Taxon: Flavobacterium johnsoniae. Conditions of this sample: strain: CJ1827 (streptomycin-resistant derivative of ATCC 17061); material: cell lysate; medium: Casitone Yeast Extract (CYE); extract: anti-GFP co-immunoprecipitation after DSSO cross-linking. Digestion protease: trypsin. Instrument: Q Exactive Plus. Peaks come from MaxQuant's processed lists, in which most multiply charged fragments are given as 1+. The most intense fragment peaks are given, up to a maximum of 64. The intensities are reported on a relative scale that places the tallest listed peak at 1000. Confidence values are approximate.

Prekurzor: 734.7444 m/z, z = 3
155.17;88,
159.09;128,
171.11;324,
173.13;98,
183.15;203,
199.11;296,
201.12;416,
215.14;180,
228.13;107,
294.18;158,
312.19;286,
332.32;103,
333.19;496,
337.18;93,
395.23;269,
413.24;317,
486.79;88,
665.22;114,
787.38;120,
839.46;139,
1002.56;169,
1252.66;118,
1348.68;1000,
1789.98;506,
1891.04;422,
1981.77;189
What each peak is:
333.19 → y2 +WK
1348.68 → y11
1789.98 → y15
1891.04 → y16 +T
1002.56 → y17++ +L
199.11 → b2 +TP
312.19 → b3 +L
413.24 → b4 +T
294.18 → b3-H2O
395.23 → b4-H2O
171.11 → a2
173.13 → internal IS-CO
201.12 → internal IS
215.14 → internal LT
159.09 → imm W
Assignment: TPLTISIKPSYQAQLVEWK
Chance of being right: 0.90
Modifications: none; Molecular formula: C103H164N24O29; Explained intensity: 79%; Backbone bonds with an ion: 5 of 18; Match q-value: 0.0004; From protein: Pectate lyase superfamily protein domain-containing protein (SAMN05444388_11268, A0A1M5TWR4); Organism: Flavobacterium johnsoniae; Precursor neutral mass: 2201.211 Da; Residues the ladder does not order: T1-P2, I5-K8, P9-E17, W18-K19